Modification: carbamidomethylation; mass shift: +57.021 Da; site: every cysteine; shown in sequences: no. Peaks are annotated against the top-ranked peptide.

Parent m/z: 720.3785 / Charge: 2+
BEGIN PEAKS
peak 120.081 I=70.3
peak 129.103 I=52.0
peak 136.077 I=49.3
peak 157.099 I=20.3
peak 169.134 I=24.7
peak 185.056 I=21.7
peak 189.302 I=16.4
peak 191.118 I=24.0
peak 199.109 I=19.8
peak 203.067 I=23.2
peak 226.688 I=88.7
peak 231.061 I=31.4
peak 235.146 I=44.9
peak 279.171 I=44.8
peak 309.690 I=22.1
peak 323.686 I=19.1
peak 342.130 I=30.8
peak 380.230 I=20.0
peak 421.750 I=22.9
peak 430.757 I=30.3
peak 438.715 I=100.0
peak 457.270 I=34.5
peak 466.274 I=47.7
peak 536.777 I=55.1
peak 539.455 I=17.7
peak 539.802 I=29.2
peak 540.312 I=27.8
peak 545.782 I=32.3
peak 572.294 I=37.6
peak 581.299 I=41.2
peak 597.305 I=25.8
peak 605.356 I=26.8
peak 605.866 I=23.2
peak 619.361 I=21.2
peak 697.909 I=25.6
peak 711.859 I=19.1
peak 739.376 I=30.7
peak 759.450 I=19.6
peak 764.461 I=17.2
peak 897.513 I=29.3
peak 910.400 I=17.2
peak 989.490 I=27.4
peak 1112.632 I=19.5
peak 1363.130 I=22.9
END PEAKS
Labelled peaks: imm F at 120.081; a2+ at 203.067; b2+ at 231.061; y2+ at 279.171; b8++ at 438.715; b10-H2O++ at 536.777; b10++ at 545.782; b11-H2O++ at 572.294; b11++ at 581.299; y11++ at 605.356; int PVHLTA at 619.361; p-NH3++ at 711.859; b7+ at 739.376; y8+ at 897.513; b9+ at 989.490; y10+ at 1112.632
Best match: DDPSKPVHLTAFL
Assignment confidence: very strong
Modified residues: none
Chemical formula: C66H102N16O20
Monoisotopic mass: 1438.7456 Da
Error: -2.2 ppm
Share of listed intensity explained: 43%
Cleavages seen: 8 of 12
Observed mass: 1438.742 Da

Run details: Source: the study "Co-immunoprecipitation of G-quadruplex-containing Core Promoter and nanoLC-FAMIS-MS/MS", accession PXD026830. The sample material stems from Homo sapiens. Sample conditions: strain: HEK293T; material: nuclear extract; extract: pull-down with biotinylated G4-containing core promoter DNA; treatment: vehicle (DMSO). The protein sample was treated with trypsin for digestion. The instrument was Orbitrap Exploris 480, and the fragmentation method was HCD.